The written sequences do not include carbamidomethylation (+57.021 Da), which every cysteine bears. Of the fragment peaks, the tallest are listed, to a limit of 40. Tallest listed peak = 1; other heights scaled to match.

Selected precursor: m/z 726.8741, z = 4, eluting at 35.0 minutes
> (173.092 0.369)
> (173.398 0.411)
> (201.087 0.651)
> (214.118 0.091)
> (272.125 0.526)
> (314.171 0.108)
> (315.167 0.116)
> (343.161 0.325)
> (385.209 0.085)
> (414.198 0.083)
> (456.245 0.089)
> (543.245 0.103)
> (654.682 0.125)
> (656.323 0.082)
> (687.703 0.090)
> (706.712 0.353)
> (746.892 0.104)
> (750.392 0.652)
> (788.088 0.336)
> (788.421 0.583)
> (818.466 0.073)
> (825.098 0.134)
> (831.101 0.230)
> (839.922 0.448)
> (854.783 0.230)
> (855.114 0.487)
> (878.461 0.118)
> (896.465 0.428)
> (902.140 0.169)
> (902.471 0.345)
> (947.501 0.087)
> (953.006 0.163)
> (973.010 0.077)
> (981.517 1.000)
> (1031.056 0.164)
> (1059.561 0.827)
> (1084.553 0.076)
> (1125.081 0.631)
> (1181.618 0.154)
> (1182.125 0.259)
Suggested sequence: AEAAAEIMGVGLLGQ[+0.9840]HGTIHETEIASVAK (fairly high, 95%)
Calculated mass: 2903.4699 Da
Explained intensity: 94%
Bonds covered: 16 of 28
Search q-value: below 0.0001
Marked peaks: 173.092 = a(2); 201.087 = b(2); 214.118 = AAA internal; 272.125 = b(3); 314.171 = AEI internal; 315.167 = a(4); 343.161 = b(4); 385.209 = AAEI internal; 414.198 = b(5); 543.245 = b(6); 654.682 = y(19)^3; 656.323 = b(7); 687.703 = y(20)^3; 706.712 = y(21)^3; 746.892 = y(14)^2; 750.392 = y(22)^3; 788.088 = y(23)^3; 788.421 = y(23)^3 M+1; 818.466 = y(8); 831.101 = y(24)^3; 839.922 = y(16)^2; 854.783 = y(25)^3; 855.114 = y(25)^3 M+1; 878.461 = y(26)^3; 896.465 = y(17)^2; 902.140 = y(27)^3; 902.471 = y(27)^3 M+1; 947.501 = y(9); 953.006 = y(18)^2; 973.010 = y(19)-NH3^2; 981.517 = y(19)^2; 1031.056 = y(20)^2; 1059.561 = y(21)^2; 1084.553 = y(10); 1125.081 = y(22)^2; 1181.618 = y(23)^2; 1182.125 = y(23)^2 M+1

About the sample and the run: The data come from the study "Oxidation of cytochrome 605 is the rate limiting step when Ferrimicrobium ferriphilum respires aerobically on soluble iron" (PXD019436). The sample was obtained from Ferrimicrobium acidiphilum DSM 19497. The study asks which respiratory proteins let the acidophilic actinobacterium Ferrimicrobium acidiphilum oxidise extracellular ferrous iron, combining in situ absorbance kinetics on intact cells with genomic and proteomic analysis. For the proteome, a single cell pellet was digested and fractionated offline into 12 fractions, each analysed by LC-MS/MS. Conditions of this sample: run type: fraction series; strain: DSM 19497; material: cells; fraction: basic reverse phase fraction 10. Proteolysis: trypsin. Acquired on Orbitrap Fusion with HCD.